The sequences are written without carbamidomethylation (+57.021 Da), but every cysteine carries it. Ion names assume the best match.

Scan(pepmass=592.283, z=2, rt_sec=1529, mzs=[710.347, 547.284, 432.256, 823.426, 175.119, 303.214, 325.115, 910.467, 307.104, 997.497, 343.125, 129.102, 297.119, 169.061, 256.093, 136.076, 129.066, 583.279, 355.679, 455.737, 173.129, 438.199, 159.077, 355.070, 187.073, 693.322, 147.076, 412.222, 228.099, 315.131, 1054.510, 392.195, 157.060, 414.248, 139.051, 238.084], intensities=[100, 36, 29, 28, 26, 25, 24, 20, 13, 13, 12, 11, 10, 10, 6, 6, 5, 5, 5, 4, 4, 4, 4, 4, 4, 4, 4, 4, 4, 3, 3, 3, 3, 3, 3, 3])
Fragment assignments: 175.119: y(1) +R; 303.214: y(2) +K; 432.256: y(3) +E; 547.284: y(4) +D; 710.347: y(5) +Y; 355.679: y(5)++; 823.426: y(6) +L; 412.222: y(6)++; 910.467: y(7) +S; 455.737: y(7)++; 997.497: y(8) +S; 1054.510: y(9) +G; 187.073: b(2) +EG; 414.248: y(3)-H2O; 693.322: y(5)-NH3; 169.061: b(2)-H2O; 256.093: b(3)-H2O; 343.125: b(4)-H2O; 159.077: a(2); 583.279: parent-H2O++; 136.076: imm. Y
ID: EGSSLYDEKR, probability 99%
Formula: C49H78N14O20 | Share of listed intensity explained: 78% | Bond coverage: 9 of 9 | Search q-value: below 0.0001 | Residues whose order the peaks leave open: none

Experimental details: Derived from Solanum lycopersicum. The sample: strain: Micro-Tom; material: stamens from 10 mm floral buds. For digestion, trypsin was used. Measured on Q Exactive.